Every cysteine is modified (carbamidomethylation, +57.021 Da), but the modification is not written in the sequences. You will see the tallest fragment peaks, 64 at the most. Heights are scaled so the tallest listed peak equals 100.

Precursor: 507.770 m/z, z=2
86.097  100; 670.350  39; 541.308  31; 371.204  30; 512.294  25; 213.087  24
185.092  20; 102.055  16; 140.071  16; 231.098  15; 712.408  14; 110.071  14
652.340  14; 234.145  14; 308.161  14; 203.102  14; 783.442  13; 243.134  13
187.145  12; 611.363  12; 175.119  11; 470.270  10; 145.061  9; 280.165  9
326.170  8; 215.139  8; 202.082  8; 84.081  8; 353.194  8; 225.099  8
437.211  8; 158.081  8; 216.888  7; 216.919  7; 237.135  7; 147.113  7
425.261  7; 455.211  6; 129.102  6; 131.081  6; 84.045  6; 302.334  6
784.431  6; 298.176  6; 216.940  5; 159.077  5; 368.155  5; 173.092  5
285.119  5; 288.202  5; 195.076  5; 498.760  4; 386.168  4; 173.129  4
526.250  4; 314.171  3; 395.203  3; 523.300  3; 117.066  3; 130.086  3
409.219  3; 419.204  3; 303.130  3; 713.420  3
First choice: SGGTTVSHLR (99%)
Mods: none
Formula: C41H71N15O15
Calculated mass: 1013.5254 Da
Matched intensity: 32%
Bond coverage: 8 of 9
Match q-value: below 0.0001
Source protein: pyruvate dehydrogenase (NADP(+)) (QR46_1528, A0A132NWP1)
Organism: Giardia duodenalis
Measured neutral mass: 1013.525 Da
Order not shown by the fragments: S1-G2
Fragment assignments: 86.097 = L/I immonium, 110.071 = H immonium, 117.066 = a2, 145.061 = b2, 175.119 = y1, 202.082 = b3, 285.119 = b4-H2O, 288.202 = y2, 303.130 = b4, 386.168 = b5-H2O, 425.261 = y3, 498.760 = parent-H2O^2, 512.294 = y4, 611.363 = y5, 712.408 = y6
Apparently also in the isolation window: ETIEAVHSK, 2+, precursor 507.27. Ions: 147.113 = y1, 231.098 = b2, 234.145 = y2, 371.204 = y3, 470.270 = y4, 541.308 = y5, 670.350 = y6

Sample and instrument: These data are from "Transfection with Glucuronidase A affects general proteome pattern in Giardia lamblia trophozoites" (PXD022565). The biological source of the sample is Giardia duodenalis assemblage B. The study tests how stable transfection with a plasmid expressing a foreign gene (E. coli glucuronidase A, GusA, with a puromycin resistance marker) changes the whole proteome of Giardia lamblia WBC6 trophozoites. Untransfected and GusA-transfected trophozoites were compared by label-free shotgun proteomics with three biological replicates each and three repeat injections. Sample conditions: strain: WBC6; material: trophozoites; genotype: wild type (untransfected); medium: modified TYI-S-33. The protease here was trypsin. Acquired on Q Exactive HF with HCD.